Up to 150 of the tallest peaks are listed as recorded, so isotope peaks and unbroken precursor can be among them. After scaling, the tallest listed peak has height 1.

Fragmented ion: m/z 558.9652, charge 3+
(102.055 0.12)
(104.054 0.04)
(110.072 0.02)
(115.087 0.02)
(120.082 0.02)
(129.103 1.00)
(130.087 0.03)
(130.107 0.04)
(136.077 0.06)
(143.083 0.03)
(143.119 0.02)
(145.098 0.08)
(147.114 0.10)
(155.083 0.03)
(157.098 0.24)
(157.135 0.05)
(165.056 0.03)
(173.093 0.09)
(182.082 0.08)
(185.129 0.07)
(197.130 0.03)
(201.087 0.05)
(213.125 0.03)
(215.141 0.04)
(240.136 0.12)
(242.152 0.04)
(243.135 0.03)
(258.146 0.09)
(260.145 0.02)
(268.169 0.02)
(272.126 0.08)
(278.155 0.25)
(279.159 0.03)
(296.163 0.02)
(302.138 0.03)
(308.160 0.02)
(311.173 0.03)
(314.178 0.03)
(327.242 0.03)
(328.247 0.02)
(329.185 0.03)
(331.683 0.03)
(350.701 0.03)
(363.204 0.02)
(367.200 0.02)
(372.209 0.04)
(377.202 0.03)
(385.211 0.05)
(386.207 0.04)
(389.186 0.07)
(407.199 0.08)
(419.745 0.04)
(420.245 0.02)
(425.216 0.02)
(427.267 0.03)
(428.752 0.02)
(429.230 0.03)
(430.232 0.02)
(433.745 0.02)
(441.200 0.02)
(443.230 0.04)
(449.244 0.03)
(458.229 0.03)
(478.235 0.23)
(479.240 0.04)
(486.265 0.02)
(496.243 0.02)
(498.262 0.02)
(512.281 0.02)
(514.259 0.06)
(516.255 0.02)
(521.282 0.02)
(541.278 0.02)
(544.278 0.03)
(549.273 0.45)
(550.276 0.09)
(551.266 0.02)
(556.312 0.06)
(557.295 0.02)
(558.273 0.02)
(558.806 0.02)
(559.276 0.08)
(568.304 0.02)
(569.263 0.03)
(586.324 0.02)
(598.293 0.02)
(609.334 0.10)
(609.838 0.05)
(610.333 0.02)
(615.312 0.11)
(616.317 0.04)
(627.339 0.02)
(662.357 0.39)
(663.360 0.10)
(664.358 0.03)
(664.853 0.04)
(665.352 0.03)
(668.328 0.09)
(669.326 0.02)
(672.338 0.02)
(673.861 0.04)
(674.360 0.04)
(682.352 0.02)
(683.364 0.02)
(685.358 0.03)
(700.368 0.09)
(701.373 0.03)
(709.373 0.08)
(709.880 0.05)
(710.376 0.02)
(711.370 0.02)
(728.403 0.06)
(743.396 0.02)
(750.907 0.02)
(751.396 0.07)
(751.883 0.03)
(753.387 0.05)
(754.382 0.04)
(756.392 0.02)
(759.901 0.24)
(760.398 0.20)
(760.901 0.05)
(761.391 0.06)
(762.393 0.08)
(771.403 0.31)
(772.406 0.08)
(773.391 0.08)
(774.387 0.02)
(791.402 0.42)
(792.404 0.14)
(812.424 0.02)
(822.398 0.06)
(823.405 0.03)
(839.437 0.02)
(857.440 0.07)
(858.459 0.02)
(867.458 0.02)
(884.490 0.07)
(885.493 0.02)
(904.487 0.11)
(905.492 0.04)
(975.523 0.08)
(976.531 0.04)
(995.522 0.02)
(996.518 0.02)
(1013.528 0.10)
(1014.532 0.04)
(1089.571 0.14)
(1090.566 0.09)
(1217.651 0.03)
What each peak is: 147.114 y1, 278.155 y2, 407.199 y3, 478.235 y4, 549.273 y5, 662.357 y6, 331.683 y6++, 791.402 y7, 904.487 y8, 975.523 y9, 1089.571 y10, 609.334 y11++, 673.861 y12++, 709.373 y13++, 759.901 y14++, 157.098 b2, 258.146 b3, 329.185 b4, 458.229 b5, 586.324 b6, 700.368 b7, 771.403 b8, 386.207 b8++, 884.490 b9, 1013.528 b10, 130.087 y1-NH3, 260.145 y2-H2O, 389.186 y3-H2O, 773.391 y7-H2O, 664.853 y12-H2O++, 240.136 b3-H2O, 311.173 b4-H2O, 682.352 b7-H2O, 753.387 b8-H2O, 377.202 b8-H2O++, 867.458 b9-NH3, 433.745 b9-H2O++, 995.522 b10-H2O, 498.262 b10-H2O++, 129.103 a2, 430.232 a5, 115.087 internal AA-CO, 143.083 internal AA, 145.098 internal TA-CO, 155.083 internal TA-H2O, 157.135 internal AL-CO, 173.093 internal TA, 185.129 internal AL, 201.087 internal AE, 215.141 internal LE-CO, 243.135 internal LE, 272.126 internal AAE, 302.138 internal TAE, 385.211 internal ELAA, 427.267 internal KNAL, 443.230 internal AEKN, 102.055 immonium E, 104.054 immonium M, 130.107 a2 iso1, 279.159 y2 iso1, 479.240 y4 iso1, 550.276 y5 iso1, 609.838 y11++ iso1, 663.360 y6 iso1, 664.358 y6 iso2, 665.352 y12-H2O++ iso1, 674.360 y12++ iso1, 701.373 b7 iso1, 709.880 y13++ iso1, 710.376 y13++ iso2, 760.398 y14++ iso1, 760.901 y14++ iso2, 772.406 b8 iso1, 792.404 y7 iso1, 885.493 b9 iso1, 905.492 y8 iso1, 976.531 y9 iso1, 996.518 b10-H2O iso1, 1014.532 b10 iso1, 1090.566 y10 iso1
Candidate: GVTAEKNALELAAEMK (99%)
Modifications: none; Monoisotopic mass: 1673.8658 Da; Share of listed intensity explained: 76%; Bonds covered: 14 of 15; Observed mass: 1673.874 Da; Peptide ends: one end was not made by the enzyme

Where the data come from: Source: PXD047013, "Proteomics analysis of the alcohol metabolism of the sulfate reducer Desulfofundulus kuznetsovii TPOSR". Organism: Desulfofundulus sp. TPOSR. Experimental condition: strain: TPOSR (DSM 110707); genome: GCF_011393055.1; material: cells; treatment: methanol (20 mM) as electron donor; time: mid-exponential phase. Proteins were cut into peptides with trypsin. The instrument in this experiment was Orbitrap Exploris 480; ions were fragmented by HCD.